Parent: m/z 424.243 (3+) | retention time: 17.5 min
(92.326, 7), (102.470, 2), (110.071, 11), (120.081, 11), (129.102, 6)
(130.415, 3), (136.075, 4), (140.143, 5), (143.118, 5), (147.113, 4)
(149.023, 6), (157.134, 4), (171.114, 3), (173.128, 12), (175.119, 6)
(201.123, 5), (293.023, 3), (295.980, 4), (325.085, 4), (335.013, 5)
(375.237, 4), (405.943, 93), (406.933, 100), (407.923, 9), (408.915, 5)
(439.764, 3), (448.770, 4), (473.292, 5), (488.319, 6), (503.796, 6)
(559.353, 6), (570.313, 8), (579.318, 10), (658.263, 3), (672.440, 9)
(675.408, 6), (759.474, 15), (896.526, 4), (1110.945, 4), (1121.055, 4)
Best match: ISSSHSLAILSR [very strong]
Formula: C54H95N17O18 | Backbone bonds with an ion: 9 of 11 | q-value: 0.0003
Peak labels:
H immonium: 110.071
a2: 173.128
y1: 175.119
b2: 201.123
y3: 375.237
y8-H2O++: 439.764
y8++: 448.770
y4: 488.319
y5: 559.353
y11-H2O++: 570.313
y11++: 579.318
y6: 672.440
y7: 759.474
y8: 896.526

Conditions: The study sought Arabidopsis apoplastic proteases that cleave bacterial flagellin at the C-terminus of the flg22 epitope. Proteins secreted into submerged culture medium were separated by native two-dimensional electrophoresis, active gel pieces were found with a fluorescence-quenching substrate and identified by in-gel digestion proteomics. Flagellin digests made with medium from wild-type and subtilase mutant plants were compared, and the leaf apoplast proteome was compared with the submerged culture medium proteome. Conditions of this sample: organism: Arabidopsis thaliana; strain: Columbia; material: native 2D gel piece of submerged culture medium; genotype: wild type; medium: B5 liquid medium with 1% sucrose; extract: in-gel Lys-C/trypsin digest. The proteins had been digested by trypsin. Acquisition details: instrument Q Exactive, fragmentation HCD.